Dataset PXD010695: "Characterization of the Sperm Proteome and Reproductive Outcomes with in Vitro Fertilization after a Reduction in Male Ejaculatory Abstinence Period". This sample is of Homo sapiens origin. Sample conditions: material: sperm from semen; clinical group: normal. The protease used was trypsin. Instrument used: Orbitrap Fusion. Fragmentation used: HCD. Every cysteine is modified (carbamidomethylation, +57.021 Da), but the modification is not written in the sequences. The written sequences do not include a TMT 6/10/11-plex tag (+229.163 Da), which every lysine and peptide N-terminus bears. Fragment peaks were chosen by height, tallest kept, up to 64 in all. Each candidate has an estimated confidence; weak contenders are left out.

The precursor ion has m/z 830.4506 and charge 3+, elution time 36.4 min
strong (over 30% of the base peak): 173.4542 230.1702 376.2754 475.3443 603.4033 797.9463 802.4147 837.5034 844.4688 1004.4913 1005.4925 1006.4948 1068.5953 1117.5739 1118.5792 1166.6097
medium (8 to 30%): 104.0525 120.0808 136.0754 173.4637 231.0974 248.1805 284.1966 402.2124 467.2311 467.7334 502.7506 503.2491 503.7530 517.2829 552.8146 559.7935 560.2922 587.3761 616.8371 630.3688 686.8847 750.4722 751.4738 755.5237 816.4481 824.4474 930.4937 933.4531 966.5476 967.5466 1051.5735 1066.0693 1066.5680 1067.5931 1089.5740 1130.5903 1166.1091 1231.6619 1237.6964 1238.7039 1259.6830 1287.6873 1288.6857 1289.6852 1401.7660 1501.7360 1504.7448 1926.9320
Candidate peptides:
- EGTIGDMAILGITESFQVK plus a sodium ion in place of a proton (+21.982 Da), site not determined, probable, 90%
Species: Homo sapiens | Neutral mass: 2488.330 Da
Annotated peaks: y_1+ = 376.2754, b_8+ iso2 = 1006.4948, b_8+ iso1 = 1005.4925, b_8+ = 1004.4913, b_6+ = 802.4147, y_2+ = 475.3443, b_9+ iso1 = 1118.5792, y_3+ = 603.4033, b_9+ = 1117.5739, intact tag = 230.1702, y_5+ = 837.5034, y_13++ = 844.4688, b_11+ iso2 = 1289.6852, b_7+ = 933.4531, prec-H2O+++ = 824.4474, b_11+ iso1 = 1288.6857, y_18++ iso1 = 1066.5680, y_4+ = 750.4722, b_11+ = 1287.6873, imm. F = 120.0808, imm. M = 104.0525, y_18++ = 1066.0693, y_9+ = 1259.6830, y_15++ = 930.4937, int(ILG) = 284.1966, y_7+ = 1089.5740, y_10++ = 686.8847, b_4+ = 630.3688, b_3+ = 517.2829